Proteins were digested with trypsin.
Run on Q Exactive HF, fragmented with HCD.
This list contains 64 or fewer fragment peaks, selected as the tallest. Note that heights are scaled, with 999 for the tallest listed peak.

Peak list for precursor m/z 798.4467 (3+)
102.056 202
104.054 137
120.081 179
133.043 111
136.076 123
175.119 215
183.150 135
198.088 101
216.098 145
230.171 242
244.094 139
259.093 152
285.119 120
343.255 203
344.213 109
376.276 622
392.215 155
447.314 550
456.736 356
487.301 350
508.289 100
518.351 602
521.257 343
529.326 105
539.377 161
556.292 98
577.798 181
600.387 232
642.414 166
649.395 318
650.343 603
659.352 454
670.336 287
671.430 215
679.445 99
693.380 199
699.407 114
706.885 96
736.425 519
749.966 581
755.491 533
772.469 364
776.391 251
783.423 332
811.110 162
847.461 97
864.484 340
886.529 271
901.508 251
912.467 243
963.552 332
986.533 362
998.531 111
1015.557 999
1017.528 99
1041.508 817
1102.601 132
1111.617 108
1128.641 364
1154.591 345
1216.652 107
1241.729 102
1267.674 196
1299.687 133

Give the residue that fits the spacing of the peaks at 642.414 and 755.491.
The spacing of 113.077 matches leucine or isoleucine (L/I), whose residue mass is 113.084.

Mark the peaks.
{"376.276": "y1 +K[TMT6plex]", "447.314": "y2 +A", "518.351": "y3 +A", "649.395": "y4 +M", "736.425": "y5 +S", "864.484": "y6 +Q", "963.552": "y7 +V", "529.326": "b3 +[TMT6plex]-ALD", "642.414": "b4 +L", "755.491": "b5 +L", "886.529": "b6 +M", "1015.557": "b7 +E", "1102.601": "b8 +S", "1216.652": "b9 +N", "847.461": "y6-NH3", "1299.687": "b10-H2O", "102.056": "imm(E)", "104.054": "imm(M)", "230.171": "cleaved tag"}

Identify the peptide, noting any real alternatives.
1. [TMT6plex]-ALDLLMESNTIVQSMAAK[TMT6plex] | very high

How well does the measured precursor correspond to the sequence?
Calculated m/z 798.4443 implies an error of +3.0 ppm.